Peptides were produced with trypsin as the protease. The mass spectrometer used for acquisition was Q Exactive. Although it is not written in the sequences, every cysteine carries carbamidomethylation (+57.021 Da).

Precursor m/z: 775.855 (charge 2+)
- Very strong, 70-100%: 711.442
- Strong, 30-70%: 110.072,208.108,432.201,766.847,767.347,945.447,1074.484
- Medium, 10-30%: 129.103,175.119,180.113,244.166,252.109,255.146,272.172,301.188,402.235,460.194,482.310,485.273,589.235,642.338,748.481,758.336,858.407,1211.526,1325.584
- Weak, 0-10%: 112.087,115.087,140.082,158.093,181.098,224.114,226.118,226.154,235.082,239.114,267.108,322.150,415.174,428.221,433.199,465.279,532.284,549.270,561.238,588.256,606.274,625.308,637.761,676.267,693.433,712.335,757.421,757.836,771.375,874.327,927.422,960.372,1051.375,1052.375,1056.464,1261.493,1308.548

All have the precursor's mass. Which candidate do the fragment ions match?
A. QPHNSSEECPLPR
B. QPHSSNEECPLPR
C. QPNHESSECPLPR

C

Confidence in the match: 99%
Peak labels: H immonium (110.072), R-NH3 immonium (112.087), y1-NH3 (158.093), y1 (175.119), b2-H2O (208.108), int NH-CO (224.114), b2 (226.118), int HE-CO (239.114), int NH (252.109), y2-NH3 (255.146), int HE (267.108), y2 (272.172), b3-H2O (322.150), b4-NH3 (460.194), y4-NH3 (465.279), y4 (482.310), b5-H2O (588.256), b5-NH3 (589.235), b5 (606.274), y5-NH3 (625.308), y5 (642.338), b6-NH3 (676.267), precursor-H2O++ (766.847), precursor-NH3++ (767.347), y6 (771.375), y7 (858.407), y8-H2O (927.422), y8 (945.447), b9-H2O (1051.375), b9-NH3 (1052.375), y9-H2O (1056.464), y9 (1074.484), y10 (1211.526), y11-NH3 (1308.548), y11 (1325.584)